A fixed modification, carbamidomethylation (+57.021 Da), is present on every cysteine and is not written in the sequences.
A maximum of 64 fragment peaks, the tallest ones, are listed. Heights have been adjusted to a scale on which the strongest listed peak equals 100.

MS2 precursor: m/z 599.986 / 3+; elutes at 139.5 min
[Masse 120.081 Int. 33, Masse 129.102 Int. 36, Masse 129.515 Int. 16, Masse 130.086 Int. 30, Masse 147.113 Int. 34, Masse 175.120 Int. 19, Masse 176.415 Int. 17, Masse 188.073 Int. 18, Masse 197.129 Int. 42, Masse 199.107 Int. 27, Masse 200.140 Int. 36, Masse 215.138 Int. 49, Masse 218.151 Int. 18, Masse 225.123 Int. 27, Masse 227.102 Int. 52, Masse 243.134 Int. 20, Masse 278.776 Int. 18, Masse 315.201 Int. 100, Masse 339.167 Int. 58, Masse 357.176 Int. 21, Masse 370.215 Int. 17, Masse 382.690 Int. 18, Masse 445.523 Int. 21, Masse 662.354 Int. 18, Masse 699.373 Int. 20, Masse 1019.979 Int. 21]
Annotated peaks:
  147.113 y1
  218.151 y2
  315.201 y3
  243.134 b2
  357.176 b3
  129.102 y1-H2O
  130.086 y1-NH3
  200.140 y2-H2O
  225.123 b2-H2O
  339.167 b3-H2O
  215.138 a2
  199.107 int PE-CO
  227.102 int PE
Leading candidate: EINLPELQAGSSIMPAK
Reliability: 0.90
Formula: C78H132N20O26S; Theoretical neutral mass: 1796.9342 Da; Share of listed intensity explained: 65%; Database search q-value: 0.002; Source protein: Aspartate ammonia-lyase (aspA, B4EXE5); Location: 311-327; Precursor neutral mass: 1796.936 Da; Stretches of unproven order: E1-I2, L4-M14

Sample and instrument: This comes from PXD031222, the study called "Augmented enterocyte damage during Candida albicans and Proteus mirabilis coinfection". Species in the dataset: Candida albicans and Proteus mirabilis HI4320. Recorded for this sample: strain: HI4320; medium: KBM cell culture medium; treatment: none (unconditioned medium); time: 5 h. The proteins underwent trypsin digestion. Source instrument: Q Exactive HF.